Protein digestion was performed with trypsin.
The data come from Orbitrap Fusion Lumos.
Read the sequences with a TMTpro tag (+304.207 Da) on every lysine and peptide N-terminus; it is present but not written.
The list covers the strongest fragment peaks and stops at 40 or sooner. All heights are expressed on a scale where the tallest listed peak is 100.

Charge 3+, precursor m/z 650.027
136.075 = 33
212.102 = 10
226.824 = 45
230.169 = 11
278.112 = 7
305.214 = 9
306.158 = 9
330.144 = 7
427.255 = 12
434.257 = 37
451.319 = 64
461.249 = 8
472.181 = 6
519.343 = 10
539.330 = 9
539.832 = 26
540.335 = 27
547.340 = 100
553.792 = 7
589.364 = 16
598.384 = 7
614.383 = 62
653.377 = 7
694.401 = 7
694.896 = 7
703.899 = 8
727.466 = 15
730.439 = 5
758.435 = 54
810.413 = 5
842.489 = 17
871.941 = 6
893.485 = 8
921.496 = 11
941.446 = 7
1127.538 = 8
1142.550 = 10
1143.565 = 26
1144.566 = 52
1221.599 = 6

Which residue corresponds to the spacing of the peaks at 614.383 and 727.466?
That is a gap of 113.083, so it matches leucine or isoleucine (L/I) (residue mass 113.084).

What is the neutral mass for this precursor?
Neutral mass = 3 × (m/z − 1.00728) = 1947.059 Da.

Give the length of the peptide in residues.
Its length is 11 residues.

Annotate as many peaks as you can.
451.32 y1 +K | 614.38 y2 +Y | 727.47 y3 +L | 842.49 y4 +D | 434.26 b1 +E | 547.34 b2 +I | 758.44 b4 +PN | 921.50 b5 +Y | 1221.60 b8 +NAD | 519.34 a2 | 730.44 a4 | 212.10 int PN | 278.11 int NY | 136.08 imm Y | 305.21 intact tag

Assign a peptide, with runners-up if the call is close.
{"EIPNYNADLYK": "99%"}

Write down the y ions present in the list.
y1, y2, y3 and y4.